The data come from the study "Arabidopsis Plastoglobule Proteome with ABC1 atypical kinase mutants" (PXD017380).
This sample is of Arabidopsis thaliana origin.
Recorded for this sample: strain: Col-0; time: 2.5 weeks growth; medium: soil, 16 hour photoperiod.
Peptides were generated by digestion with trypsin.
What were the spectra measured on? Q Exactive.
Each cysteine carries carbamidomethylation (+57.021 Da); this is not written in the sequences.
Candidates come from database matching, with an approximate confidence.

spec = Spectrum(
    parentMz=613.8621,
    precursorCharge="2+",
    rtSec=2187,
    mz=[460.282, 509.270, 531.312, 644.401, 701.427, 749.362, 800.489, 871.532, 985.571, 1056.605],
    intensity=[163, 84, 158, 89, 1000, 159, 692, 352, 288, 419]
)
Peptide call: GIANAVGLALAEK, secure, 99%
Molecular formula: C54H95N15O17
Monoisotopic mass: 1225.7030 Da
Share of listed intensity explained: 95%
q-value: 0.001
Observed mass: 1225.710 Da
Specificity: one end was not made by the enzyme
Stretches of unproven order: G1-I2, L10-K13
Ions assigned:
mz,ion
460.282,y4
509.270,b6-NH3
531.312,y5
644.401,y6
701.427,y7
800.489,y8
871.532,y9
985.571,y10
1056.605,y11